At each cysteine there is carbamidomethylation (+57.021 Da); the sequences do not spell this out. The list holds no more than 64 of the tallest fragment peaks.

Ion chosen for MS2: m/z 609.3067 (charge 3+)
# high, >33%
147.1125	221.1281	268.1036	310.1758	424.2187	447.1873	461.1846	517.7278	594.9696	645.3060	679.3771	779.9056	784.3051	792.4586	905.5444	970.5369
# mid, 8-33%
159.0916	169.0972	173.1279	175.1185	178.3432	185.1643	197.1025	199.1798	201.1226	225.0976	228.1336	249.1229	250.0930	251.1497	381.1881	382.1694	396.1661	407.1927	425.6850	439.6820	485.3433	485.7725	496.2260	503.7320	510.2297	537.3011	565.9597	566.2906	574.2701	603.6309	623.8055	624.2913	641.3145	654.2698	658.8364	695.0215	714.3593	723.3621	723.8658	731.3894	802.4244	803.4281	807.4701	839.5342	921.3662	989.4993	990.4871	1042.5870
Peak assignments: {"147.1125": "y1", "310.1758": "y2", "424.2187": "y3", "537.3011": "y4", "679.3771": "y6", "792.4586": "y7", "905.5444": "y8", "658.8364": "y11^2", "723.3621": "y12^2", "779.9056": "y13^2", "565.9597": "y14^3", "268.1036": "b2", "381.1881": "b3", "510.2297": "b4", "784.3051": "b6", "921.3662": "b7", "461.1846": "b7^2", "517.7278": "b8^2", "574.2701": "b9^2", "645.3060": "b11^2", "407.1927": "y3-17", "714.3593": "y12-18^2", "250.0930": "b2-18", "603.6309": "p-17^3", "228.1336": "IN internal", "251.1497": "HL internal", "566.2906": "y14^3 iso1", "723.8658": "y12^2 iso1"}
Proposed peptide: (carb)-SHLENCHLLAAINYK [fairly confident, 85%]
Mods: carbamylation on the N-terminus; Calculated monoisotopic mass: 1824.8941 Da; Precursor mass error: +2.3 ppm; Explained intensity: 54%; Bonds covered: 12 of 14; Precursor neutral mass: 1824.898 Da

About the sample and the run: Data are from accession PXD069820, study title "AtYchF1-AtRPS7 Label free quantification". The biological source of the sample is Arabidopsis thaliana. Experimental condition: material: whole seedlings; time: 11 days old. Proteolysis: trypsin. MS2 spectra: HCD, acquired on Orbitrap Fusion Lumos.